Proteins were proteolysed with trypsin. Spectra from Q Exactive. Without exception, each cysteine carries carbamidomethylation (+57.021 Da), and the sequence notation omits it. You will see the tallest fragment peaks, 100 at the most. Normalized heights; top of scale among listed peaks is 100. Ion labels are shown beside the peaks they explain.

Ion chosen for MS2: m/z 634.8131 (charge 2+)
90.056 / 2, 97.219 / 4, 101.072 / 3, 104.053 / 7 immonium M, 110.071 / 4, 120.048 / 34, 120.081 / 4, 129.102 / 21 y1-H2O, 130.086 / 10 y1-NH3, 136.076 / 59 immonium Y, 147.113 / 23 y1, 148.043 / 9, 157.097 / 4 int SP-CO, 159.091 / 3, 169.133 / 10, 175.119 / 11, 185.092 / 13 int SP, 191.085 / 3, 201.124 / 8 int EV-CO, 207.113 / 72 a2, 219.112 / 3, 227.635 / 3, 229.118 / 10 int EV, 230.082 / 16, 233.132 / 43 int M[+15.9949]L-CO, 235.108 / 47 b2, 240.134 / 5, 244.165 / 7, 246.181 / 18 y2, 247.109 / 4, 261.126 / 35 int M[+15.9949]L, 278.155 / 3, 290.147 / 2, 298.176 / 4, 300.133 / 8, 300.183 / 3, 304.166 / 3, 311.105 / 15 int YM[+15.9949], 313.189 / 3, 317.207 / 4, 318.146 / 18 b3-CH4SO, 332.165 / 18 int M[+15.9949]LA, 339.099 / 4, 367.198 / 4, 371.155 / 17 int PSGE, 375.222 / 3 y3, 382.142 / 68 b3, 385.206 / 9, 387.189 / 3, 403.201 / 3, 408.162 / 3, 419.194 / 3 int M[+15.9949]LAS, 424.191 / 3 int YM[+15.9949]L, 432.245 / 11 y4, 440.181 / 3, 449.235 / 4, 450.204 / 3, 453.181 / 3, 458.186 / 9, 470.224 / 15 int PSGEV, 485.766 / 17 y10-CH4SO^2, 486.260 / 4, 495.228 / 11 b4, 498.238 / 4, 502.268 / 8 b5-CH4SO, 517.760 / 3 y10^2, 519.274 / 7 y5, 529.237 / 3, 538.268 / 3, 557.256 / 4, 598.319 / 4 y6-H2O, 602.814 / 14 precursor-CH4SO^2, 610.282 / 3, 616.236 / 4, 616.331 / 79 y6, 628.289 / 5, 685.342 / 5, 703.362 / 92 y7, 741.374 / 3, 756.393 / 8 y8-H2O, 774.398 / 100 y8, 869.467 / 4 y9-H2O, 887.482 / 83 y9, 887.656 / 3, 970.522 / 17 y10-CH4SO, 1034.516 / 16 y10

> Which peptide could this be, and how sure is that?
AYM[+15.9949]LASPSGEVK
Probability: 99%
Lower-ranked matches: none found